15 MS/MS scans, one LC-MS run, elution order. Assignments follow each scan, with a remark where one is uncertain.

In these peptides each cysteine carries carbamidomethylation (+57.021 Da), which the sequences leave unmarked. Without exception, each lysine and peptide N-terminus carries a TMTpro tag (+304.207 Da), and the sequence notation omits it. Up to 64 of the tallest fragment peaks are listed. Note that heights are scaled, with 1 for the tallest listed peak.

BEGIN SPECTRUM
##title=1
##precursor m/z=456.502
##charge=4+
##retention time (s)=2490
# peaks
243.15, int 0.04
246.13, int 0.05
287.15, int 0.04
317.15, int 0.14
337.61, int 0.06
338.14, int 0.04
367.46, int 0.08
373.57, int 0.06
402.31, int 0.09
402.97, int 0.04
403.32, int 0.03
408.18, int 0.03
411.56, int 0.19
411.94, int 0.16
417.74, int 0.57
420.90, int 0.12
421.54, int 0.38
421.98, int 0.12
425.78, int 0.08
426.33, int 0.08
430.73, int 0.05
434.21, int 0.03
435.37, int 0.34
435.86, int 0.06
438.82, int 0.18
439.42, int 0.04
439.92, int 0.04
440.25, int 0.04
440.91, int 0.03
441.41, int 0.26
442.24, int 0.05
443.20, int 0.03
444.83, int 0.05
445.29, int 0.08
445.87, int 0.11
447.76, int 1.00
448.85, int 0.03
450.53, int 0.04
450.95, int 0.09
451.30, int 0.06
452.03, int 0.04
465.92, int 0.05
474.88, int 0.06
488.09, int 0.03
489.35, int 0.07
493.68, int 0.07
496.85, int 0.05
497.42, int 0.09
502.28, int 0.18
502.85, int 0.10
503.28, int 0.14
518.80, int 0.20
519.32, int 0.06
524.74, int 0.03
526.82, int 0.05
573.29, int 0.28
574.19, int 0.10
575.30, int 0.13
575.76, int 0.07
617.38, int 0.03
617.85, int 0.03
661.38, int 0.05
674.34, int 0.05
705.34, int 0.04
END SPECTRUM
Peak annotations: 246.13 (y2 +AR), 317.15 (y3 +A), 445.29 (y4 +Q), 502.28 (y5 +G), 573.29 (y6 +A), 674.34 (y7 +T), 445.87 (y13+++), 489.35 (b2 +LA), 705.34 (b4 +TD), 421.54 (b5++ +H), 518.80 (b7++ +GH), 575.30 (b8++ +L), 417.74 (b9+++ +T), 441.41 (b10+++ or b6-H2O++), 574.19 (y6 M+1)
ID: LATDHGHLTAGQAAR (0.99)

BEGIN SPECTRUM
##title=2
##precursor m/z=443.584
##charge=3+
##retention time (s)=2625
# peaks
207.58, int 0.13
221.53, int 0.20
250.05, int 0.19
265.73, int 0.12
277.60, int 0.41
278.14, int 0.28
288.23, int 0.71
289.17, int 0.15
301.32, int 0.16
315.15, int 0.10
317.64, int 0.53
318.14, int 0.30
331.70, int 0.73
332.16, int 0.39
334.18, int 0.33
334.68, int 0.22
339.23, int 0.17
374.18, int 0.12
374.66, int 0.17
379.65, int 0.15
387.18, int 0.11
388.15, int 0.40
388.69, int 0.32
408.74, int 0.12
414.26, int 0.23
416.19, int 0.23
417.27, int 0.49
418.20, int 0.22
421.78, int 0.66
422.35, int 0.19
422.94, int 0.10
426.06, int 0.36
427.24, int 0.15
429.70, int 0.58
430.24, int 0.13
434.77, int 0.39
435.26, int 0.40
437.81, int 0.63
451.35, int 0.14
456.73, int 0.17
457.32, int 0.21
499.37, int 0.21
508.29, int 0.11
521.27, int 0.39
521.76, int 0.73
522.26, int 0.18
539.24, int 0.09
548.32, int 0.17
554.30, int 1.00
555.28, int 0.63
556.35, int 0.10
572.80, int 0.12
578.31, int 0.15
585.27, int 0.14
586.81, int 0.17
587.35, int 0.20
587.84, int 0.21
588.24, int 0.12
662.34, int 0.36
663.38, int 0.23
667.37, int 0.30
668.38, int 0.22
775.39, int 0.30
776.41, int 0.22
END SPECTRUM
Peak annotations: 288.23 (y2 +LR), 417.27 (y3 +E), 554.30 (y4 +H), 667.37 (y5 +L), 334.18 (y5++), 416.19 (y6++ +Y), 499.37 (b2 +HG), 662.34 (b3 +Y), 331.70 (b3++), 775.39 (b4 +L), 388.15 (b4++), 456.73 (b5++ +H), 521.76 (b6++ +E), 578.31 (b7++ +L), 414.26 (a1), 277.60 (y4++ or y6+++), 437.81 (parent-H2O+++)
ID: HGYLHELR (0.99)

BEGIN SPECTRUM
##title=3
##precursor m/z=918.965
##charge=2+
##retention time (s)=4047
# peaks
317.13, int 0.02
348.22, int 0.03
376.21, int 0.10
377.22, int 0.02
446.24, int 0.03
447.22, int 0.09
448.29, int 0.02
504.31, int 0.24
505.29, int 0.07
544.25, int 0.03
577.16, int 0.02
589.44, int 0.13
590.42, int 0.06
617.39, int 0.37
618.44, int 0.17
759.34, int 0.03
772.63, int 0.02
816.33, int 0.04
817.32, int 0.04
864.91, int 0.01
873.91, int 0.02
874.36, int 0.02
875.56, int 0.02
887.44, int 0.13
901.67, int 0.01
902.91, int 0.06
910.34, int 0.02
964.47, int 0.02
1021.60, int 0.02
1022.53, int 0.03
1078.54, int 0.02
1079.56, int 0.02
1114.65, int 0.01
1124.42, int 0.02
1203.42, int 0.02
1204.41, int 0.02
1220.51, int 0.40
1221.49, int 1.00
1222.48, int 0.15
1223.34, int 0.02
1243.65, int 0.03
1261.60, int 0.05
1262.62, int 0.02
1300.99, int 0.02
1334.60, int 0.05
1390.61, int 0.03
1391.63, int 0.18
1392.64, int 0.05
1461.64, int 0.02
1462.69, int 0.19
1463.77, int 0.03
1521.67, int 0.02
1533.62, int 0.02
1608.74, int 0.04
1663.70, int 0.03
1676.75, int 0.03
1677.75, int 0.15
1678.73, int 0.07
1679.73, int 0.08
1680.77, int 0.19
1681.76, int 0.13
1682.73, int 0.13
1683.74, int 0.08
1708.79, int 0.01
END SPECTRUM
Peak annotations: 317.13 (y3 +AAR), 446.24 (y4 +E), 759.34 (y7 +PSE), 816.33 (y8 +G), 1220.51 (y11 +PCF), 1390.61 (y13 +GI), 1461.64 (y14 +A), 376.21 (b1 +A), 447.22 (b2 +A), 504.31 (b3 +G), 617.39 (b4 +I), 1021.60 (b7 +PCF), 1078.54 (b8 +G), 1262.62 (b10 +PS), 1391.63 (b11 +E), 348.22 (a1), 589.44 (a4), 377.22 (b1 M+1), 448.29 (b2 M+1), 505.29 (b3 M+1), 618.44 (b4 M+1), 1392.64 (b11 M+1)
ID: AAGIPCFGPSEEAAR (0.99)

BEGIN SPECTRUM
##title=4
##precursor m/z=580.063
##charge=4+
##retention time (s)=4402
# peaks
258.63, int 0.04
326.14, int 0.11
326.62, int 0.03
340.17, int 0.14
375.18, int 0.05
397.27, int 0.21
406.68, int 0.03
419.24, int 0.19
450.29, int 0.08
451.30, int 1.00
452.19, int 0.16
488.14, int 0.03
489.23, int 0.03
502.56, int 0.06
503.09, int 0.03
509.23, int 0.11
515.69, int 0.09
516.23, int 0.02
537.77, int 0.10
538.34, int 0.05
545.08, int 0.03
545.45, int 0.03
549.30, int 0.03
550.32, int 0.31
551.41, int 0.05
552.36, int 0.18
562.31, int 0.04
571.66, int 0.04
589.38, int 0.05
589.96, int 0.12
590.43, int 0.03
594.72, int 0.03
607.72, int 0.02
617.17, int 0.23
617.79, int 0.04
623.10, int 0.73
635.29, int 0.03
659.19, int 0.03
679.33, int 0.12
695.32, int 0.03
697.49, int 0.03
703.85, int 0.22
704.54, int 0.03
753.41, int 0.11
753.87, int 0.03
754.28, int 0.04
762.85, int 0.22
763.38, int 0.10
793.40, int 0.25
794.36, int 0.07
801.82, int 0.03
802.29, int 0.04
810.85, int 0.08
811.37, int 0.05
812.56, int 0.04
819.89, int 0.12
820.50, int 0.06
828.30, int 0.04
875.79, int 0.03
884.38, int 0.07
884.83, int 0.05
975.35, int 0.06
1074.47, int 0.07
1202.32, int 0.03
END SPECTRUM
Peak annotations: 451.30 (y1 +K), 550.32 (y2 +V), 697.49 (y3 +F), 406.68 (y4++ +D), 635.29 (y9++), 762.85 (y12++ +PSA), 819.89 (y13++ +N), 419.24 (b1 +N), 516.23 (b2 +P), 679.33 (b3 +Y), 793.40 (b4 +N), 397.27 (b4++), 589.38 (b8++), 703.85 (b11++ +TGA), 753.41 (b12++ +V), 810.85 (b13++ +D), 884.38 (b14++ +F), 340.17 (b3++ or y3-H2O++), 452.19 (y1 M+1), 551.41 (y2 M+1)
ID: NPYNPSAETGAVDFVK (0.99)

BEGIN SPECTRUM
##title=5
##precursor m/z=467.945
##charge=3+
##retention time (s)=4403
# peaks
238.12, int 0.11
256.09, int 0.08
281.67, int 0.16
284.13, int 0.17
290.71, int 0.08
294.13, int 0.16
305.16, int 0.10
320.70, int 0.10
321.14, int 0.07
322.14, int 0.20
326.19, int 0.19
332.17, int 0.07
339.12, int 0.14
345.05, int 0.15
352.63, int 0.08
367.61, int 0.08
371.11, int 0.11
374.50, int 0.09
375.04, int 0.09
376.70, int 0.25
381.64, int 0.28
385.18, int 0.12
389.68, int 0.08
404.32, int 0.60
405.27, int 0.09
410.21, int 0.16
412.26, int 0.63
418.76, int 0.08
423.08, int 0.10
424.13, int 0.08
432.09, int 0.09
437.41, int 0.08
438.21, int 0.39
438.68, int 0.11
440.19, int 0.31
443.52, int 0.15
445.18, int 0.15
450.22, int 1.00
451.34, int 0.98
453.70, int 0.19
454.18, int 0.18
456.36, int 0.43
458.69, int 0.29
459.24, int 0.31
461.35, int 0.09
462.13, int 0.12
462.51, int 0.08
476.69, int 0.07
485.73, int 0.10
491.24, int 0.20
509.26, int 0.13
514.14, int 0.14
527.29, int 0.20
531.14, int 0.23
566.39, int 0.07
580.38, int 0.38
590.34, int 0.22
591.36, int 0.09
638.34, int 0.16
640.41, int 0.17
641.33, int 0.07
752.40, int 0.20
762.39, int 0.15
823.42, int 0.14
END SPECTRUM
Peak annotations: 385.18 (y3 +LPR), 456.36 (y4 +A), 527.29 (y5 +A), 640.41 (y6 +L), 320.70 (y6++), 418.76 (y8++ +PV), 566.39 (b2 +CT), 332.17 (b3++ +P), 762.39 (b4 +V), 509.26 (b7++ +LAA), 438.21 (b5++ or y4-H2O), 462.13 (parent-H2O+++), 641.33 (y6 M+1)
ID: CTPVLAALPR (0.90)

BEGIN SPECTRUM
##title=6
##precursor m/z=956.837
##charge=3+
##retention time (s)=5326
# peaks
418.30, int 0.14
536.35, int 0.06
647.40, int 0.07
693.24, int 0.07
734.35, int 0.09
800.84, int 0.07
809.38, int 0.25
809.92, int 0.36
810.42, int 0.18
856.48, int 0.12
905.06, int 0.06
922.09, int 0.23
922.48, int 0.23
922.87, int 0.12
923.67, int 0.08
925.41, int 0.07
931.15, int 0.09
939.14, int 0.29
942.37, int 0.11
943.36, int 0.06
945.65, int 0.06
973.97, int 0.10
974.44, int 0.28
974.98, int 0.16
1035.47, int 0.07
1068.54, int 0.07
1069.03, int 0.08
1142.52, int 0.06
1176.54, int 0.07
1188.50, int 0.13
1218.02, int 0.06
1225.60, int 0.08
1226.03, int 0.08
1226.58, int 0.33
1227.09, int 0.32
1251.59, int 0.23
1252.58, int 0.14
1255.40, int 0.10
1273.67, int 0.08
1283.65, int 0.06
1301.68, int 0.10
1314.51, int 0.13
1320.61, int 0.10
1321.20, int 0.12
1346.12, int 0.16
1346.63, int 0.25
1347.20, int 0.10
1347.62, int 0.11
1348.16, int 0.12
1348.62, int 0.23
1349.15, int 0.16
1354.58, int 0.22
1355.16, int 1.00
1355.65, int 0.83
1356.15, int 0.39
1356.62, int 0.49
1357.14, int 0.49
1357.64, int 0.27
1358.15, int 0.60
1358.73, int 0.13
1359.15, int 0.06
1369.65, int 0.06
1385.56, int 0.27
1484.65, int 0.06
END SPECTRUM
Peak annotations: 809.92 (y14++), 974.44 (y17++ +LTD), 1226.58 (y21++), 418.30 (b1 +L), 647.40 (b3 +TQ), 922.48 (b5 +CD), 1035.47 (b6 +L), 1251.59 (b8 +TD), 1069.03 (b16++), 1348.16 (b21++), 1188.50 (y10-NH3), 1301.68 (y11-NH3), 1320.61 (b9-H2O), 931.15 (b14-H2O++), 1252.58 (b8 M+1)
ID: LTQCDLTDSIVLTNTRPGFAWR (0.90)

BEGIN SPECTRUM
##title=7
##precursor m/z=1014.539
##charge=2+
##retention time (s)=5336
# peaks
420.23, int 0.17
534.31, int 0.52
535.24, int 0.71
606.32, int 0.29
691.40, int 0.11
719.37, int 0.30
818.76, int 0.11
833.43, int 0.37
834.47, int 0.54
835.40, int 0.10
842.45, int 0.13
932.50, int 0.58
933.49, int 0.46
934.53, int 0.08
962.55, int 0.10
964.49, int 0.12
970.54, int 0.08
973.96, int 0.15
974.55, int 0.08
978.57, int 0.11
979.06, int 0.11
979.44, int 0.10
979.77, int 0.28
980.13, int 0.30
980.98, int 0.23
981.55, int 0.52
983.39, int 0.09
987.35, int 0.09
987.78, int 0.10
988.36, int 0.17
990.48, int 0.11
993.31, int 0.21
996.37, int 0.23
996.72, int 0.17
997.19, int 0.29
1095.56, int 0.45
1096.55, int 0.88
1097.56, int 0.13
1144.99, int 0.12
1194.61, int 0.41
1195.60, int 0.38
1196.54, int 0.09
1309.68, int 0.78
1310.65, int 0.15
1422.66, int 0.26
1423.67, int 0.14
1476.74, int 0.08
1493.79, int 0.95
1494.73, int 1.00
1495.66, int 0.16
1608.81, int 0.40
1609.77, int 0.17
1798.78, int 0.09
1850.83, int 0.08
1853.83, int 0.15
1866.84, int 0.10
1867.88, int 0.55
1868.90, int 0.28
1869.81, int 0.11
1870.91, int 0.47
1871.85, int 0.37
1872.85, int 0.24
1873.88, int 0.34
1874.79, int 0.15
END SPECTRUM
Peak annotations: 534.31 (y4), 834.47 (y7 +GQD), 933.49 (y8 +V), 1096.55 (y9 +Y), 1195.60 (y10 +V), 1309.68 (y11 +N), 1422.66 (y12 +I), 1493.79 (y13 +A), 1608.81 (y14 +D), 420.23 (b1 +D), 535.24 (b2 +D), 606.32 (b3 +A), 719.37 (b4 +I), 833.43 (b5 +N), 932.50 (b6 +V), 1095.56 (b7 +Y), 1194.61 (b8 +V), 1494.73 (b11 +GQD), 1853.83 (b14 +FLV), 691.40 (a4), 835.40 (y7 M+1), 934.53 (y8 M+1), 1097.56 (y9 M+1), 1196.54 (y10 M+1), 1310.65 (y11 M+1), 1423.67 (y12 M+1), 1495.66 (b11 M+1), 1609.77 (y14 M+1)
ID: DDAINVYVGQDFLVR (0.99)

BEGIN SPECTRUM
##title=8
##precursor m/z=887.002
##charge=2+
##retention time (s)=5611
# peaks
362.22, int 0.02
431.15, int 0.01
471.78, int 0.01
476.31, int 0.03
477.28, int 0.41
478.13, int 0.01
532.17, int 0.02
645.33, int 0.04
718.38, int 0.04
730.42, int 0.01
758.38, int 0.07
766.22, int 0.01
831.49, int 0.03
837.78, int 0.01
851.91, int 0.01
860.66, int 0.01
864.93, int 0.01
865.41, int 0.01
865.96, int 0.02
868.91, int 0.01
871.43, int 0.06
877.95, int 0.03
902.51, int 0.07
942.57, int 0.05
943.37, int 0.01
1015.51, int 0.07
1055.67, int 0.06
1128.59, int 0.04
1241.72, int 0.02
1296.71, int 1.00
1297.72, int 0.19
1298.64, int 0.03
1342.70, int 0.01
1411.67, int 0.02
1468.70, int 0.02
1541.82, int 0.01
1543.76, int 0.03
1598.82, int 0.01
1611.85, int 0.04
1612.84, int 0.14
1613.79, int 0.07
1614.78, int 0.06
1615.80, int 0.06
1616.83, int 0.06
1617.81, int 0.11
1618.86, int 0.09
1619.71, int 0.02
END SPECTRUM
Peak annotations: 718.38 (y6), 831.49 (y7 +L), 902.51 (y8 +A), 1015.51 (y9 +I), 1128.59 (y10 +L), 1296.71 (y12 +PA), 362.22 (b1 +G), 477.28 (b2 +D), 645.33 (b4 +PA), 758.38 (b5 +L), 871.43 (b6 +I), 942.57 (b7 +A), 1055.67 (b8 +L), 1241.72 (b9 +W), 877.95 (parent-H2O++), 478.13 (b2 M+1), 1297.72 (y12 M+1)
ID: GDPALIALWTANAR (0.99)

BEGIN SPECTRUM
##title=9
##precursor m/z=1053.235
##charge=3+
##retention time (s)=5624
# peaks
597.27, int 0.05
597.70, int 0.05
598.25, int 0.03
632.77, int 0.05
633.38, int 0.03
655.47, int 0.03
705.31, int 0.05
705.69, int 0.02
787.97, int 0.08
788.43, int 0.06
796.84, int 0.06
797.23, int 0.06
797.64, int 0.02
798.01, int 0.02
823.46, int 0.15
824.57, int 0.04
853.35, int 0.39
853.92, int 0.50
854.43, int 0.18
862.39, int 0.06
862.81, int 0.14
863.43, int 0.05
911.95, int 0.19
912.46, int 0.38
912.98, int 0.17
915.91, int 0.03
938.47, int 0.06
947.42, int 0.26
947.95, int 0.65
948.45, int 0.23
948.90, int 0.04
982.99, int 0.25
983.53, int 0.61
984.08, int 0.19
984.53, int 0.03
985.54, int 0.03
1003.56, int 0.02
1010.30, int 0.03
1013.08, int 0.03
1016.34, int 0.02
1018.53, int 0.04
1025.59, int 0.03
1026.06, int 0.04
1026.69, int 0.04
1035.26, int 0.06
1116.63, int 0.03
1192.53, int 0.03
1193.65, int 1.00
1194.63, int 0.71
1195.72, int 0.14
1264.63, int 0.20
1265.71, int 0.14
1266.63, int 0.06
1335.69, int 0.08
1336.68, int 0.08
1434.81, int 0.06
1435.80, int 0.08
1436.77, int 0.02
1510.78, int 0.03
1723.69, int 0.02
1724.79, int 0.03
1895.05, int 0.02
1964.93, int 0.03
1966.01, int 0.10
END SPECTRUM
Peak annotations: 655.47 (y3 +GFK), 823.46 (y5 +PA), 938.47 (y6 +D), 1025.59 (y7 +S), 1193.65 (y9 +PA), 597.27 (y9++), 1264.63 (y10 +A), 632.77 (y10++), 1335.69 (y11 +A), 1434.81 (y12 +V), 1003.56 (b8), 1116.63 (b9 +L), 1723.69 (b14), 862.81 (b14++), 912.46 (b15++ +V), 947.95 (b16++ +A), 1964.93 (b17 +A), 982.99 (b17++), 1895.05 (y16-H2O), 796.84 (b13-H2O++), 853.35 (b14-H2O++), 824.57 (y5 M+1), 1194.63 (y9 M+1), 1265.71 (y10 M+1), 1336.68 (y11 M+1)
ID: GALEEAGALEYTTIVAAPASDPAGFK (0.90)

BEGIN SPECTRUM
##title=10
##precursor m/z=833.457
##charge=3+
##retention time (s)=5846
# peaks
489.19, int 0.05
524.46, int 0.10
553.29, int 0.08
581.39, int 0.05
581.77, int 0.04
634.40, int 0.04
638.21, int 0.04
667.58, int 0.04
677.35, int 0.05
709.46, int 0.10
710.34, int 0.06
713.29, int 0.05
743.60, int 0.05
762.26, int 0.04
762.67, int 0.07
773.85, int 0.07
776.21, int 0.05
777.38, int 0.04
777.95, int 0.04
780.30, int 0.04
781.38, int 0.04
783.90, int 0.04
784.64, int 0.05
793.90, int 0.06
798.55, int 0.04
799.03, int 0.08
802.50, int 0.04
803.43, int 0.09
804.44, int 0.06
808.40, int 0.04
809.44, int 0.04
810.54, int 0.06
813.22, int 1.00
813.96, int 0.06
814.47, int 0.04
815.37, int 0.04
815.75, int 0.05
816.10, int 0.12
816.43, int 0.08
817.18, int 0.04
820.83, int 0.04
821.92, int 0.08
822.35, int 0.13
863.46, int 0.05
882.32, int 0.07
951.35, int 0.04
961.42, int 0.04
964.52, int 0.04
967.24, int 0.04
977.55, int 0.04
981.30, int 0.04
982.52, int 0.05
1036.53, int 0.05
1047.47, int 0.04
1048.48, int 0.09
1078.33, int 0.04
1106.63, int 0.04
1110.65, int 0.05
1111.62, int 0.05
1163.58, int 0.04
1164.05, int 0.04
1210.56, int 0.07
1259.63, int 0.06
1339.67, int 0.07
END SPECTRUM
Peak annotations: 553.29 (y4), 882.32 (y7 +DTL), 1110.65 (y9 +EV), 709.46 (b3 +EQF), 863.46 (b5 +PG), 1047.47 (b7 +LA), 524.46 (b7++), 710.34 (b3 M+1)
ID: EQFPGLAIEVEVDTLHQLR (0.90)

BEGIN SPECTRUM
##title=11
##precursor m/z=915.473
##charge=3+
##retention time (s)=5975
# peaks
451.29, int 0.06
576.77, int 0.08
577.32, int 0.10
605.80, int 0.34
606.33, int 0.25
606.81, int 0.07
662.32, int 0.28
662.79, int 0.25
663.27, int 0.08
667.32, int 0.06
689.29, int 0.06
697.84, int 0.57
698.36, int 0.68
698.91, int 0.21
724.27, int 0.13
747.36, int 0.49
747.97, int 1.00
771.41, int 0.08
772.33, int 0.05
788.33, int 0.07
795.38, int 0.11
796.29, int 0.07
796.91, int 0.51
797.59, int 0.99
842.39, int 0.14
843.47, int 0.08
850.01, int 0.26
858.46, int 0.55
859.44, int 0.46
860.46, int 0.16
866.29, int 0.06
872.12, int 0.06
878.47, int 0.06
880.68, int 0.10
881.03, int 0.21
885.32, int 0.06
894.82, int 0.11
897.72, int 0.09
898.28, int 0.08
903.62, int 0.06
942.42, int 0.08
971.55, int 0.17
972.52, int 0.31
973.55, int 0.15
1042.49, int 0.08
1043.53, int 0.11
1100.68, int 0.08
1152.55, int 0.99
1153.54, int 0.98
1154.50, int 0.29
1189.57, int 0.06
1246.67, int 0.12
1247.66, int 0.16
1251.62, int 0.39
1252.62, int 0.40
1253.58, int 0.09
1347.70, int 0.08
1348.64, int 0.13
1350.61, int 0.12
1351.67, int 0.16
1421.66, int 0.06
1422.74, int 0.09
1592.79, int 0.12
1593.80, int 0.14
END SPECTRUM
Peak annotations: 667.32 (y5), 724.27 (y6 +G), 795.38 (y7 +A), 942.42 (y8 +F), 1152.55 (y10 +PL), 576.77 (y10++), 1251.62 (y11 +V), 1350.61 (y12 +V), 1421.66 (y13 +A), 605.80 (b9++), 662.32 (b10++ +L), 698.36 (b11++ +A), 747.36 (b12++ +V), 1592.79 (b13 +V), 796.91 (b13++ or y15++), 796.29 (y7 M+1), 1593.80 (b13 M+1)
ID: SNLGM[+15.9949]AMQGLAVVPLFAGYDVDR (0.50) / SNLGMAM[+15.9949]QGLAVVPLFAGYDVDR (0.50)
The fragments leave the site open.

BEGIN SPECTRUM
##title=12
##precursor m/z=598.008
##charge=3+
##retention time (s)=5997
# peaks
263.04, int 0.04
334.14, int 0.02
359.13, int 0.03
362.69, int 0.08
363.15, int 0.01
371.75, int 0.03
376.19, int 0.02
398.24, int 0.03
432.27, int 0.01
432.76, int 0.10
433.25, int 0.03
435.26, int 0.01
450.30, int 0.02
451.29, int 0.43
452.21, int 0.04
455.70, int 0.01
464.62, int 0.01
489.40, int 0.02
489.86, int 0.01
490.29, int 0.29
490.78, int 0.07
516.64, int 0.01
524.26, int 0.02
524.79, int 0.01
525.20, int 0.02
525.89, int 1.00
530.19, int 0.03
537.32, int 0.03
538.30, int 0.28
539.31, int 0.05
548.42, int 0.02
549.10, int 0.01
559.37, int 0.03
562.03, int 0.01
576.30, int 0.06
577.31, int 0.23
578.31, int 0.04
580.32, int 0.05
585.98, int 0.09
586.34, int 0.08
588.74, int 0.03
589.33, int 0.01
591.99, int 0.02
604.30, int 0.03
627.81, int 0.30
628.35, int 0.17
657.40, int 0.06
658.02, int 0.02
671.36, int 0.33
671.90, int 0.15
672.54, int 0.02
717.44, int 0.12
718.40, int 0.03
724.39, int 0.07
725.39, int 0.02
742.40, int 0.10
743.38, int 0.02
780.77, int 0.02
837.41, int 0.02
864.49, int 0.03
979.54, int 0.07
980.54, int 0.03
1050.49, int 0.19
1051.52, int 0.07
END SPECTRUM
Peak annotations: 451.29 (y1 +K), 538.30 (y2 +S), 742.40 (y4 +FG), 371.75 (y4++), 489.40 (b2 +AL), 604.30 (b3 +D), 717.44 (b4 +L), 864.49 (b5 +F), 432.76 (b5++), 979.54 (b6 +D), 490.29 (b6++), 1050.49 (b7 +A), 525.89 (b7++), 627.81 (b9++ +FG), 671.36 (b10++ +S), 577.31 (y3-H2O), 724.39 (y4-H2O), 398.24 (y5-H2O++), 585.98 (y8-H2O++), 576.30 (a3), 452.21 (y1 M+1), 539.31 (y2 M+1), 718.40 (b4 M+1), 725.39 (y4-H2O M+1), 743.38 (y4 M+1), 980.54 (b6 M+1), 1051.52 (b7 M+1)
ID: ALDLFDAFGSK (0.99)

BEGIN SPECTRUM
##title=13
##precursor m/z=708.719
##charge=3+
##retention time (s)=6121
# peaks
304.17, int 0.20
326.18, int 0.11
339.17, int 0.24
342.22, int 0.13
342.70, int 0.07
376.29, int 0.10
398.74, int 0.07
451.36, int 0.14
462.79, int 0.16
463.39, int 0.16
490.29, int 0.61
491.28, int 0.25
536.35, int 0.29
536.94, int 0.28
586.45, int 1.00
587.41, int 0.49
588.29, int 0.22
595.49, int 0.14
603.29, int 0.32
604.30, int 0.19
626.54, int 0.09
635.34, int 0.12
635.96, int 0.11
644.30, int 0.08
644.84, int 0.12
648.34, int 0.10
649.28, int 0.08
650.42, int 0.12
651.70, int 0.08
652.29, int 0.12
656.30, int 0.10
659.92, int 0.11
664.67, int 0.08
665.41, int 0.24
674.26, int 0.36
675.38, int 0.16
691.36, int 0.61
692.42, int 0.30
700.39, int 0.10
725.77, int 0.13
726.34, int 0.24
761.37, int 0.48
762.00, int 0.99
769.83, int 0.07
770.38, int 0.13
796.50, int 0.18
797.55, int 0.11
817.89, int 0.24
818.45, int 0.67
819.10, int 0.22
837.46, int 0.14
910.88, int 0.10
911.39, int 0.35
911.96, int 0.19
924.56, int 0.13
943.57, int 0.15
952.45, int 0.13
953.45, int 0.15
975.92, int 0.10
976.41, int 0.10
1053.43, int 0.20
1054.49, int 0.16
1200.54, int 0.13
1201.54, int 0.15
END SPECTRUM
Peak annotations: 304.17 (y2 +ER), 490.29 (y3 +W), 603.29 (y4 +L), 674.26 (y5 +A), 837.46 (y6 +Y), 952.45 (y7 +D), 1053.43 (y8 +T), 1200.54 (y9 +F), 664.67 (y10++ +Q), 770.38 (y12++ +PL), 376.29 (b1 +A), 586.45 (b3 +PL), 342.70 (b4++ +P), 796.50 (b5 +L), 398.74 (b5++), 924.56 (b6 +Q), 536.35 (b7++ +F), 644.84 (b9++ +TD), 726.34 (b10++ +Y), 761.37 (b11++ +A), 818.45 (b12++ +L), 911.39 (b13++ +W), 635.34 (b9-H2O++), 491.28 (y3 M+1), 587.41 (b3 M+1), 675.38 (y5 M+1), 797.55 (b5 M+1), 1054.49 (y8 M+1)
ID: APLPLQFTDYALWER (0.99)

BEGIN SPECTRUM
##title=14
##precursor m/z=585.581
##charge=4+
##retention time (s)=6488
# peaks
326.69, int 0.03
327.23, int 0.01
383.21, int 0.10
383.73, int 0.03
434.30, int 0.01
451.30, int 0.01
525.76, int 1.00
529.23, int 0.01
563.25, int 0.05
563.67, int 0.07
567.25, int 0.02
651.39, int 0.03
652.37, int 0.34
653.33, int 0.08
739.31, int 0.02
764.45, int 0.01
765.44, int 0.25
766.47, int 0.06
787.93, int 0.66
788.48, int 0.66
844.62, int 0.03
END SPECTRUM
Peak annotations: 383.21 (y3 +AHR), 525.76 (y15+++), 434.30 (b1 +E), 652.37 (b3 +FA), 326.69 (b3++), 651.39 (b9-H2O++), 765.44 (y7 or b4), 787.93 (y15++ or b12++), 653.33 (b3 M+1)
ID: EFALPDDVQALAVAVLAHR (0.90)

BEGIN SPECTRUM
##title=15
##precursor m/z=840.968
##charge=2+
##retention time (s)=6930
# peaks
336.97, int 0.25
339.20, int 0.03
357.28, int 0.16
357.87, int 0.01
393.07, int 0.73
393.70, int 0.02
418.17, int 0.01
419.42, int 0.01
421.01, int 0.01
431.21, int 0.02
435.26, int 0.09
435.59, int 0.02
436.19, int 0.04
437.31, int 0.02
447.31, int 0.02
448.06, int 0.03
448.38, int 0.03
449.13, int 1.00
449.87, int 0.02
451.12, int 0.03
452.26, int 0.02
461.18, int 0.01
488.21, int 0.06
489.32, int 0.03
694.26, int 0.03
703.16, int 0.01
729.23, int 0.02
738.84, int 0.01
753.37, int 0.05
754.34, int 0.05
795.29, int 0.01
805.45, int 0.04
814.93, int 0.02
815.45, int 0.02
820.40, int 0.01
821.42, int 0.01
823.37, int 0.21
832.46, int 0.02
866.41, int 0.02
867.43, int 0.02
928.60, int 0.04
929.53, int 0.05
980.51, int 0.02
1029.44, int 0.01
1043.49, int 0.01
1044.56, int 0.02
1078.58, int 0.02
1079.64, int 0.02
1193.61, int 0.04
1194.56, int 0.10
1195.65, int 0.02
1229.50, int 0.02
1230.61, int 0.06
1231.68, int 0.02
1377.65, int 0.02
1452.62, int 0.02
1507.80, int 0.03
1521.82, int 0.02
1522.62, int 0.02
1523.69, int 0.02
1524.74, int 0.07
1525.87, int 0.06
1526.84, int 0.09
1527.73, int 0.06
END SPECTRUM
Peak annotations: 488.21 (y4), 928.60 (y8), 753.37 (b3 +FWD), 866.41 (b4 +L), 1078.58 (b6 +IV), 1193.61 (b7 +D), 1079.64 (b6 M+1)
ID: FWDLIVDALER (0.90)

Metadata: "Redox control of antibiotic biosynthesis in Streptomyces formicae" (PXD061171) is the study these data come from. The sample under study is from Streptomyces formicae. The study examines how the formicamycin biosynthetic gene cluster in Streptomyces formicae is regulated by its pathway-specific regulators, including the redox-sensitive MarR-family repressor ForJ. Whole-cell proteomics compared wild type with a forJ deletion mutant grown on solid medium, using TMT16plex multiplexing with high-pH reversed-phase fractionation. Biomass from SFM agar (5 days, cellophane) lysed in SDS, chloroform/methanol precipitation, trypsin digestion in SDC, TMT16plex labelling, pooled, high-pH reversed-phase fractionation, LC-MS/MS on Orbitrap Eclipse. Conditions of this sample: material: whole-cell biomass; medium: SFM agar; time: 5 days growth. Proteins were cut into peptides with trypsin. Acquired on Orbitrap Eclipse with CID. Expect fragment mass errors of up to 0.5 m/z.